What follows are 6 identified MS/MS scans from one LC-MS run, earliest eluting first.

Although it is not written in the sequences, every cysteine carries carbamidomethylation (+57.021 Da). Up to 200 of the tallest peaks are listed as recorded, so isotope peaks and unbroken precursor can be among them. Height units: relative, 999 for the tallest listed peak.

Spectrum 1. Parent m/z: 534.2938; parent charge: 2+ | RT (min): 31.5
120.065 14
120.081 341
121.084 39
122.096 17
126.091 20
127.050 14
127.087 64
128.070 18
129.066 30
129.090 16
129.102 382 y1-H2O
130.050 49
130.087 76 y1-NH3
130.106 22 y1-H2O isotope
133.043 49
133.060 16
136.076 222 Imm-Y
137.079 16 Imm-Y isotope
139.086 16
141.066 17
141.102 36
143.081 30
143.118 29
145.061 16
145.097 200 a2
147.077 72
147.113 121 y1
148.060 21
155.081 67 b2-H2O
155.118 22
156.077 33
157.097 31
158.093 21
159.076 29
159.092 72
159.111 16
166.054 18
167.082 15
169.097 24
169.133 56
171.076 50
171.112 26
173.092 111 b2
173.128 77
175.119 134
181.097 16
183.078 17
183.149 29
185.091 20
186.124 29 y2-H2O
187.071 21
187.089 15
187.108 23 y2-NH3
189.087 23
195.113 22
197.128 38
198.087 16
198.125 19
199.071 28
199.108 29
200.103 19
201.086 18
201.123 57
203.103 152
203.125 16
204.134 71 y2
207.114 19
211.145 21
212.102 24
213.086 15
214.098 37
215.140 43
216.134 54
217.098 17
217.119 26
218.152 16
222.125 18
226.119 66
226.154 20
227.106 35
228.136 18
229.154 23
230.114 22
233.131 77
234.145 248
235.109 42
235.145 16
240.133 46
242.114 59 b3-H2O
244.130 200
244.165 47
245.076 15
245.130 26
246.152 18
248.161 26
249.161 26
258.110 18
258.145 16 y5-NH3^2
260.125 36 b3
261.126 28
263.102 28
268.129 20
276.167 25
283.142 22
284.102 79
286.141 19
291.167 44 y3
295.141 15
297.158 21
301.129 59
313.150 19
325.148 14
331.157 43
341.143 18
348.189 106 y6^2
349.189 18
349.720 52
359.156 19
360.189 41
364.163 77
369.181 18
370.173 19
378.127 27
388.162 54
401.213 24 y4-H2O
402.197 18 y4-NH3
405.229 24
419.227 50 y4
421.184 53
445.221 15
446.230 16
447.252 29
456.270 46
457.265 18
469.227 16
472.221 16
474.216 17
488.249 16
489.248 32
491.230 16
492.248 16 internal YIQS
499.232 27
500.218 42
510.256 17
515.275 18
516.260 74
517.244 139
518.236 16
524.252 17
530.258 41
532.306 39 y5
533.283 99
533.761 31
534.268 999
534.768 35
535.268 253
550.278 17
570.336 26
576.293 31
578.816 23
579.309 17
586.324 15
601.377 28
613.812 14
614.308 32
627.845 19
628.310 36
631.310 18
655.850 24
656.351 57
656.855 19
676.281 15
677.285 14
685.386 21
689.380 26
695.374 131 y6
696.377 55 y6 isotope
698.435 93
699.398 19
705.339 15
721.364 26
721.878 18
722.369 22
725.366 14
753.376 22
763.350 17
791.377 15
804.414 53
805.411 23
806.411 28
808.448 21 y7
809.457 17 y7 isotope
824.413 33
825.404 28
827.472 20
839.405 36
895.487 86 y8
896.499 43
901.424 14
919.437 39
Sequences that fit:
- TASIYIQSGK | 99%
Theoretical neutral mass: 1066.5659 Da
Intensity explained: 22%
Order taken from the database: T1-A2

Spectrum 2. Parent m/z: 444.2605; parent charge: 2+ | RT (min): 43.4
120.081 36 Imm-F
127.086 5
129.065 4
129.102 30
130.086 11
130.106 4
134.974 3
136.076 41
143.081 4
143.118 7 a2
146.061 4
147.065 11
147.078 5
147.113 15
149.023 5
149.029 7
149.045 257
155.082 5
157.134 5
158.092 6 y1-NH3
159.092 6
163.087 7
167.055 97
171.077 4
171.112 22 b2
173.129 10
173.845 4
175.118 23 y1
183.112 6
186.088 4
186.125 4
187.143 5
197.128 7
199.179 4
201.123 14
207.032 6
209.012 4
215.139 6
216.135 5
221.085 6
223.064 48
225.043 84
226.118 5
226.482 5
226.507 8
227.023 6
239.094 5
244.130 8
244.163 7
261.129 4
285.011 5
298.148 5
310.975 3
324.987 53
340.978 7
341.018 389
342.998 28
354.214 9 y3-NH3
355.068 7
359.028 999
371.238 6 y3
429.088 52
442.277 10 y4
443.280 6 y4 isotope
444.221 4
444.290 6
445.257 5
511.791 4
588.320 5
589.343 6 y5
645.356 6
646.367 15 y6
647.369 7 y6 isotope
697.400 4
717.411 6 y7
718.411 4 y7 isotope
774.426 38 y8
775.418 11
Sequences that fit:
- LGAGFAPVR | 90%
Theoretical neutral mass: 886.5025 Da
Intensity explained: 8%
Order taken from the database: P7-V8

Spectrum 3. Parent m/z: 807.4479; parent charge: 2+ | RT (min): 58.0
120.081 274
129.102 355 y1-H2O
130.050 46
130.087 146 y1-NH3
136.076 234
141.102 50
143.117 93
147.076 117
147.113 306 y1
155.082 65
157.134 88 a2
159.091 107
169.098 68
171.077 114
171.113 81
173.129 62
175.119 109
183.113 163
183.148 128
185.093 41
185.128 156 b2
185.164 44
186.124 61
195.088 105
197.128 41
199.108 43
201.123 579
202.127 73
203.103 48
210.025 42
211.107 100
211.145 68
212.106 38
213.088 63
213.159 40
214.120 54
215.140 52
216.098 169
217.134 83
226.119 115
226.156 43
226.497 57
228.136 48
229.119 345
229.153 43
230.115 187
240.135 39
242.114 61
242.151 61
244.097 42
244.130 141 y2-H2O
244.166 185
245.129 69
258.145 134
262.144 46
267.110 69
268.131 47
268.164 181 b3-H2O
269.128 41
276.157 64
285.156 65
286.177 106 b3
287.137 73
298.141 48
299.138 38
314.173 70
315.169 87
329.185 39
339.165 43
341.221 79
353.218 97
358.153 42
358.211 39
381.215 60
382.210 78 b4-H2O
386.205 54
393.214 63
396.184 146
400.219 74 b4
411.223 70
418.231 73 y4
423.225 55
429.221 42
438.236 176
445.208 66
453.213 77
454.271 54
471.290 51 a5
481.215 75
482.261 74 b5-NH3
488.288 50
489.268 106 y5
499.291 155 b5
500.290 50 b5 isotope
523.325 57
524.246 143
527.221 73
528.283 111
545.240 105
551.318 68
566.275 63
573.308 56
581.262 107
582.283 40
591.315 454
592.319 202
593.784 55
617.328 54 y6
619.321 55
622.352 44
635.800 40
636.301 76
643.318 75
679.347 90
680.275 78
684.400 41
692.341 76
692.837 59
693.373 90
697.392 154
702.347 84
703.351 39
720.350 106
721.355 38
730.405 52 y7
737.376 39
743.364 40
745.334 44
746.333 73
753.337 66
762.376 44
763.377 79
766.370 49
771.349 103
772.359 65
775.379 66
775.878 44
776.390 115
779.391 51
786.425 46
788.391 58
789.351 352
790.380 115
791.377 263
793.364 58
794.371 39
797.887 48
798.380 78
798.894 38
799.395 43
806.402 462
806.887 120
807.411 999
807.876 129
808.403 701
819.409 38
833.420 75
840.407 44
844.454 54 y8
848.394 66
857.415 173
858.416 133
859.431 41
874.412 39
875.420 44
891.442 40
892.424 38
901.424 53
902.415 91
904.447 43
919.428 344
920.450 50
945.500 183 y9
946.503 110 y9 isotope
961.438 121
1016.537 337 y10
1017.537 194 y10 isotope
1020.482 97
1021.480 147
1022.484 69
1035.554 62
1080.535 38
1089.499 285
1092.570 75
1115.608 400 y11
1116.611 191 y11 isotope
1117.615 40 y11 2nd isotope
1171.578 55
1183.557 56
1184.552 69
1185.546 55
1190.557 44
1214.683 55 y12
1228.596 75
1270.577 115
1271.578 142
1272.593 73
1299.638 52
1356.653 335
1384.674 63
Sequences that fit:
- LATNVVATNIQAGVDK | 99%
Theoretical neutral mass: 1612.8784 Da
Intensity explained: 18%
Order taken from the database: L1-A2, G13-D15

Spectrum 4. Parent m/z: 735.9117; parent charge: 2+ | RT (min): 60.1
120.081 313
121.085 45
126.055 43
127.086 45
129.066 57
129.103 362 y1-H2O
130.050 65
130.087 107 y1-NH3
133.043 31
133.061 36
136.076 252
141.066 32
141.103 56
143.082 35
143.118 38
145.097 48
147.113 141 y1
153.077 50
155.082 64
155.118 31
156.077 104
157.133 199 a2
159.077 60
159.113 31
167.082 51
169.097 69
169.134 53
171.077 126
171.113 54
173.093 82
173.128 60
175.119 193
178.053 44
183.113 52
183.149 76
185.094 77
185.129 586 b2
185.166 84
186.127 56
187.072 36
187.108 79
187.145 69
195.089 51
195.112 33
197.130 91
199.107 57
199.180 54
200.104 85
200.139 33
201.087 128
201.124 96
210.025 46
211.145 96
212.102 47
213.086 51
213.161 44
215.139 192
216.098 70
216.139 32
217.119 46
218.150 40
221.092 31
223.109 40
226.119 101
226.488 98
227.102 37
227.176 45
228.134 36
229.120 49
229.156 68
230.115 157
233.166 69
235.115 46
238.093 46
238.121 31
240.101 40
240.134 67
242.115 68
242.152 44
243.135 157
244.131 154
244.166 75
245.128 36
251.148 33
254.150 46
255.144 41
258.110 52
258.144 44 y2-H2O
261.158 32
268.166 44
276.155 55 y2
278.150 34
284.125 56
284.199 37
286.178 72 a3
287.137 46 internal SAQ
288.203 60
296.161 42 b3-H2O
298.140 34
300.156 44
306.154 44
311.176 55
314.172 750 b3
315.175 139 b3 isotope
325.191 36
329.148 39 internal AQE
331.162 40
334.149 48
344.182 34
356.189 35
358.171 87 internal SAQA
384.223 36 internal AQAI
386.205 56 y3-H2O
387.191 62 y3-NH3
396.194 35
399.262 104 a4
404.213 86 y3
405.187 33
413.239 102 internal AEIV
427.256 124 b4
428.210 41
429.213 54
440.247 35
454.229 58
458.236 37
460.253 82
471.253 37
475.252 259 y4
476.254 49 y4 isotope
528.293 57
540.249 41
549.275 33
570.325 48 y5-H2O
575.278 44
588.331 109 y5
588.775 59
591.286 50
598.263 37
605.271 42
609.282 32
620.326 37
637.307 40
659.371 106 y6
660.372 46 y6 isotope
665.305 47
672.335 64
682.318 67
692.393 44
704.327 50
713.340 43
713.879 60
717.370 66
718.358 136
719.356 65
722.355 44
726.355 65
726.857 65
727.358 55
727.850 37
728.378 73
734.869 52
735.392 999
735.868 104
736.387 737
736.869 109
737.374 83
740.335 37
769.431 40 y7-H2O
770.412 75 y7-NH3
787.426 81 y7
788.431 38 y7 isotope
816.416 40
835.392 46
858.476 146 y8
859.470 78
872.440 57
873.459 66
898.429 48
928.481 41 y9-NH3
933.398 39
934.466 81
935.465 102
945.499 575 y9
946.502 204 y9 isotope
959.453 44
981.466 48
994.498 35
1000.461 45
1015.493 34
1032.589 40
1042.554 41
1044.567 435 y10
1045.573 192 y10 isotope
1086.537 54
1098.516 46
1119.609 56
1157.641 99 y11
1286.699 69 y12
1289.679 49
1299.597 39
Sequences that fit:
- LAEIVSAQAIAQEK | 99%
Theoretical neutral mass: 1469.8090 Da
Intensity explained: 34%
Order taken from the database: L1-A2

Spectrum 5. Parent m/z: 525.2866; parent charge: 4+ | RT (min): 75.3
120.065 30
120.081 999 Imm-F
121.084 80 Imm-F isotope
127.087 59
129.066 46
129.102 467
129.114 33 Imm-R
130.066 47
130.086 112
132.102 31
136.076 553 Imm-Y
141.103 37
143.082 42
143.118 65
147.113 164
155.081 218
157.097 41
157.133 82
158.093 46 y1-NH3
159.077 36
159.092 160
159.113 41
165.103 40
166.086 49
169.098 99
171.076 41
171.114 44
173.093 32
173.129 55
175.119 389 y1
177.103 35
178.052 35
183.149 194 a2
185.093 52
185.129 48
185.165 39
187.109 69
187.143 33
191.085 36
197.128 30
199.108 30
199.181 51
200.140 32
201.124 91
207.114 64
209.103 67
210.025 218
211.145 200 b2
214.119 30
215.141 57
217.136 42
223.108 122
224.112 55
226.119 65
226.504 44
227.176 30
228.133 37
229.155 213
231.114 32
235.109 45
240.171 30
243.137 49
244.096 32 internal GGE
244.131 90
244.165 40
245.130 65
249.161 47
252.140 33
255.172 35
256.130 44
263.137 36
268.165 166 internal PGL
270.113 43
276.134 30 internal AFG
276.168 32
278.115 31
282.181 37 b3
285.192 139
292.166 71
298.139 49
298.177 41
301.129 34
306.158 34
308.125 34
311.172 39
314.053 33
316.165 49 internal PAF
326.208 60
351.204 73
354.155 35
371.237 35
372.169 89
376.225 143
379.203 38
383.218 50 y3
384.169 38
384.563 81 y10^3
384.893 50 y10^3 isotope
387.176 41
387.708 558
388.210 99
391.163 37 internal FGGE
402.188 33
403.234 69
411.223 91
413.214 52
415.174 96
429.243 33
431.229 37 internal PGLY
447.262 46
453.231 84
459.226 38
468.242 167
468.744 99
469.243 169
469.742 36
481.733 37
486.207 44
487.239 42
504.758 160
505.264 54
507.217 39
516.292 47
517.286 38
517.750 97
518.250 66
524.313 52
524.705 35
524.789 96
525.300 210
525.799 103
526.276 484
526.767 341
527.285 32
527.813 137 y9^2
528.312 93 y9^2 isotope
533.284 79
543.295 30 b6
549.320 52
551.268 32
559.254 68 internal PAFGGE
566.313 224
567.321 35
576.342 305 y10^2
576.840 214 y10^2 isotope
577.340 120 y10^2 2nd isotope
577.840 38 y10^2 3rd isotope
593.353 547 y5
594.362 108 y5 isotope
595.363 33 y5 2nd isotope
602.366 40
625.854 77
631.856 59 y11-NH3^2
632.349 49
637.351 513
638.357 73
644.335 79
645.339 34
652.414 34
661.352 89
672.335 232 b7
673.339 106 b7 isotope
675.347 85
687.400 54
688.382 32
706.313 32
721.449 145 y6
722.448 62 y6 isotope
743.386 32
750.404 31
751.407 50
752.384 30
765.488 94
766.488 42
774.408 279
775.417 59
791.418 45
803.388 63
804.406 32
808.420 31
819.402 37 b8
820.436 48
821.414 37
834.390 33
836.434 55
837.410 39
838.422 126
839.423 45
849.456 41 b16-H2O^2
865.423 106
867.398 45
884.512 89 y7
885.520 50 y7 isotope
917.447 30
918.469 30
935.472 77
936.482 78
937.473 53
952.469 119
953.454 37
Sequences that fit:
- LPAFGGEFQPGLYKPIAHR | 99%
Theoretical neutral mass: 2097.1160 Da
Intensity explained: 31%
Order taken from the database: L1-P2, F4-G6, G11-L12, P15-I16, A17-H18

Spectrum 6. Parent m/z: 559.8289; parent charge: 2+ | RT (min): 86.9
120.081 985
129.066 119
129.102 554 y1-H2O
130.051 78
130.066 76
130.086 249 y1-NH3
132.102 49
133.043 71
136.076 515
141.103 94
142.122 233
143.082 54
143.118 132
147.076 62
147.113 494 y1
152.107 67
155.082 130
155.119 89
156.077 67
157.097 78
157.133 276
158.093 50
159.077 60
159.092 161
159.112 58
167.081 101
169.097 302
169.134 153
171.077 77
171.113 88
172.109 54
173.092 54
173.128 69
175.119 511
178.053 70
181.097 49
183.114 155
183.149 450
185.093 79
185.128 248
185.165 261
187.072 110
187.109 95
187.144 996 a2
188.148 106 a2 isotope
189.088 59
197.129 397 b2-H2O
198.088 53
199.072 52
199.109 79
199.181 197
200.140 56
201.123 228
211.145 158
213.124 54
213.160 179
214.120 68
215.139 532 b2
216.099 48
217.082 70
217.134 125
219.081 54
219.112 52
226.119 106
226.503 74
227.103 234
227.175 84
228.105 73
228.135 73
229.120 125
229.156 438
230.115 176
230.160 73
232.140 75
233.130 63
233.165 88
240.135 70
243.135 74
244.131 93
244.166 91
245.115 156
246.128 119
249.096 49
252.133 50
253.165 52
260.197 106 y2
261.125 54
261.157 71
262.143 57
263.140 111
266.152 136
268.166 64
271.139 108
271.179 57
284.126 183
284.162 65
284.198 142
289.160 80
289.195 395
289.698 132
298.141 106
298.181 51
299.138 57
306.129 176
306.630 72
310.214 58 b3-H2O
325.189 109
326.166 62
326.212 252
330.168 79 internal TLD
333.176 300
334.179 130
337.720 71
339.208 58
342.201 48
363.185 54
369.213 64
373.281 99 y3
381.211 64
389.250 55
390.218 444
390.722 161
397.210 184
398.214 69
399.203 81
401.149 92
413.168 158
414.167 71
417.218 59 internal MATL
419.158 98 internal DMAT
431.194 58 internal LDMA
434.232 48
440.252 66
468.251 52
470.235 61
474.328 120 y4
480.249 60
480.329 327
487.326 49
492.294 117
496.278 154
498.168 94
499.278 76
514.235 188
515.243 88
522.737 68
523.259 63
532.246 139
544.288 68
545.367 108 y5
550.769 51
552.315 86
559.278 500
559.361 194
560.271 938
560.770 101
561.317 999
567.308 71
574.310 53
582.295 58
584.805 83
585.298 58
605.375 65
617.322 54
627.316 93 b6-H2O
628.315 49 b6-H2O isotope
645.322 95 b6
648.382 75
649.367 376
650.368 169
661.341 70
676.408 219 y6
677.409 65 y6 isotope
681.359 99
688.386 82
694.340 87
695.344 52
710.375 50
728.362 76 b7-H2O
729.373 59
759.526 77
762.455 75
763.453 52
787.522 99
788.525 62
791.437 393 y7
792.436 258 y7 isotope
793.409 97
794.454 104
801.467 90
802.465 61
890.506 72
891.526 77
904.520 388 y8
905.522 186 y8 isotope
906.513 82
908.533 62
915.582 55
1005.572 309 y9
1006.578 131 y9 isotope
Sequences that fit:
- ITLDMATLIK | 99%
Theoretical neutral mass: 1117.6417 Da
Intensity explained: 22%
Order taken from the database: none

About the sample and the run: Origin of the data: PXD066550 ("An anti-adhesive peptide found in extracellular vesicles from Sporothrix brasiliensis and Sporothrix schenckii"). The specimen is from Sporothrix sp. EVs lyophilized, bead-lysed in 8 M urea, reduced (DTT), alkylated (iodoacetamide), trypsin-digested, stage-tip desalted; nanoLC C18 90-min gradient on Orbitrap Exploris 480, DDA with HCD. Proteolysis: trypsin. Fragmentation was carried out by HCD, with Orbitrap Exploris 480 as the instrument.